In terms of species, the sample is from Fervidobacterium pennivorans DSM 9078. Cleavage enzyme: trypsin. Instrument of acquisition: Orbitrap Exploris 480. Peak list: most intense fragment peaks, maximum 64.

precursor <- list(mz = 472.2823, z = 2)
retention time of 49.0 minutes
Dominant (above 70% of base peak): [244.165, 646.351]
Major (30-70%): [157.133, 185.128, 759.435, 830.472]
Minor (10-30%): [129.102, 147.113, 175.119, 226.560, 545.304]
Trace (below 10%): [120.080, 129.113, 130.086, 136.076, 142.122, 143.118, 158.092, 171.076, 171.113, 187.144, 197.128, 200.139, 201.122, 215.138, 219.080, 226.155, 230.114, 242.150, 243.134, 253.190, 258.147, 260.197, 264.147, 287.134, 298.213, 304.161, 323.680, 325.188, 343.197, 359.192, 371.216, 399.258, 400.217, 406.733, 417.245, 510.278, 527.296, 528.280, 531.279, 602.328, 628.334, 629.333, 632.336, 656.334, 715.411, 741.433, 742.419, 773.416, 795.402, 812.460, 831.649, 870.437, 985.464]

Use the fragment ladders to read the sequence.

Neutral mass 942.550 Da (precursor m/z 472.2823, 2+).

y ladder, starting at 19.018 for water plus a proton, read from the C-terminus:
y1 175.119: +156.101 = R
y2 304.161: +129.042 = E
y3 417.245: +113.084 = L/I
y4 545.304: +128.059 = Q
y5 646.351: +101.047 = T
y6 759.435: +113.084 = L/I
y7 830.472: +71.037 = A
Remaining mass between the last y ion and MH+: 113.09 = L/I

b ladder, read from the N-terminal end, beginning with a proton (1.007):
b2 185.128: +184.121 = perhaps A + L/I (order unknown)
b3 298.213: +113.085 = L/I
b4 399.258: +101.045 = T

The assignment is LAITQLER, and calculation gives its mass as 942.550 Da. Note that the steps do not separate L from I.

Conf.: almost certain
Assigned peaks:
129.11  imm R
157.13  a2
158.09  y1-NH3
175.12  y1
185.13  b2
187.14  int. IT-CO
197.13  int. IT-H2O
215.14  int. IT
230.11  int. TQ
242.15  int. QL
243.13  int. LE
264.15  y4-H2O(2+)
287.13  y2-NH3
298.21  b3
304.16  y2
323.68  y5(2+)
325.19  int. ITQ-H2O
343.20  int. ITQ
371.22  y6-H2O(2+)
399.26  b4
400.22  y3-NH3
406.73  y7-H2O(2+)
417.25  y3
527.30  y4-H2O
528.28  y4-NH3
545.30  y4
628.33  y5-H2O
646.35  y5
759.44  y6
812.46  y7-H2O
830.47  y7